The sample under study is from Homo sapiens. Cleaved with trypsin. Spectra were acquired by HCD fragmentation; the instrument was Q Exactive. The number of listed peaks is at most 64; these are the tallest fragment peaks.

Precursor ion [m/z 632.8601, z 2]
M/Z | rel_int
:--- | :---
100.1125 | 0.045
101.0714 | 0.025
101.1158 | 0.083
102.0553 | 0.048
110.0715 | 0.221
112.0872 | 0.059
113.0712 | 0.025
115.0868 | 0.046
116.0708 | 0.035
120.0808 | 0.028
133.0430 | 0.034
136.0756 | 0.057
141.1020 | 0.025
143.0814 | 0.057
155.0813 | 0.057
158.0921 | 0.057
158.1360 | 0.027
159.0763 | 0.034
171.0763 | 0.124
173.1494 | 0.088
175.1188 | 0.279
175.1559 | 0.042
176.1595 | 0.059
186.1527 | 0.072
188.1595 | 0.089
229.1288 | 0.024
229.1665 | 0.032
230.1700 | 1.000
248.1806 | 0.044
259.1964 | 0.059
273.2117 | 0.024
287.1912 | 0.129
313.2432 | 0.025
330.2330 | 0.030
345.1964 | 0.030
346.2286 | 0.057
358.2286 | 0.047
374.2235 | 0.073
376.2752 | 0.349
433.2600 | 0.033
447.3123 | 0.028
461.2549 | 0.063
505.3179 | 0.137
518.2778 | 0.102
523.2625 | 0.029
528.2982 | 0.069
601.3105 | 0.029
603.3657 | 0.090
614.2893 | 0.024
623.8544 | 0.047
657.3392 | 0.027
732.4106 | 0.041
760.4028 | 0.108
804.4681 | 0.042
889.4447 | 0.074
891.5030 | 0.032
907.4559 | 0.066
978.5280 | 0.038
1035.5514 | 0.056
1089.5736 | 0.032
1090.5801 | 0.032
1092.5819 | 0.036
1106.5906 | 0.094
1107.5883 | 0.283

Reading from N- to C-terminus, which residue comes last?
K (lysine).

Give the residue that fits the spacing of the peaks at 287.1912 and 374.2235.
Spacing 87.0323 -> serine (S), residue mass 87.0320.

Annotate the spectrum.
376.2752: y1, 505.3179: y2, 804.4681: y5, 891.5030: y6, 978.5280: y7, 287.1912: b1, 374.2235: b2, 461.2549: b3, 518.2778: b4, 760.4028: b6, 889.4447: b7, 259.1964: a1, 346.2286: a2, 433.2600: a3, 732.4106: a6, 623.8544: prec-H2O^2, 102.0553: Imm-E, 230.1700: tag ion

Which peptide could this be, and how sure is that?
[+229.1629]-GSSGLEEK[+229.1629]
Est. probability: 99%

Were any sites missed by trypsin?
Zero missed sites.

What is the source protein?
Complement component C6 (C6, P13671), residues 460 to 467.

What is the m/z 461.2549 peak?
mz=461.2549; ion=b3; description=the first 3 residues (GSS), charge 1+